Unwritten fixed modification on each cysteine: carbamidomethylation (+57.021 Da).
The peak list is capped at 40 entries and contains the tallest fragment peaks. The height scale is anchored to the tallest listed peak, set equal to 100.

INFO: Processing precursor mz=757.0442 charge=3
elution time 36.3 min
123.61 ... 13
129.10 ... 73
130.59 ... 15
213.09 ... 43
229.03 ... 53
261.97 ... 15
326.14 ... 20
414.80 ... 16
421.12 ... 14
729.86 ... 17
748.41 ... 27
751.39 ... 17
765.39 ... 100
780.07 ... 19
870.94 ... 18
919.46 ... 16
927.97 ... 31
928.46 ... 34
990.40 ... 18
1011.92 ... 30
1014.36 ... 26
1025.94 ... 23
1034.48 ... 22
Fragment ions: 129.10 -> b(2)(2+) +KK | 729.86 -> b(14)(2+) | 765.39 -> b(15)(2+) +A | 870.94 -> b(17)(2+) +PN | 927.97 -> b(18)(2+) +N | 919.46 -> b(18)-NH3(2+)
Hits: {"KKPNTVSTSHSGSFAPNNPDLA": "60%", "anything else": "40%"}
Observed mass: 2268.111 Da

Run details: Species sampled: Homo sapiens. Conditions of this sample: material: frontal cortex; clinical group: Alzheimer's disease. Digested with Lys-N. Spectra from Orbitrap Eclipse, fragmentation method HCD.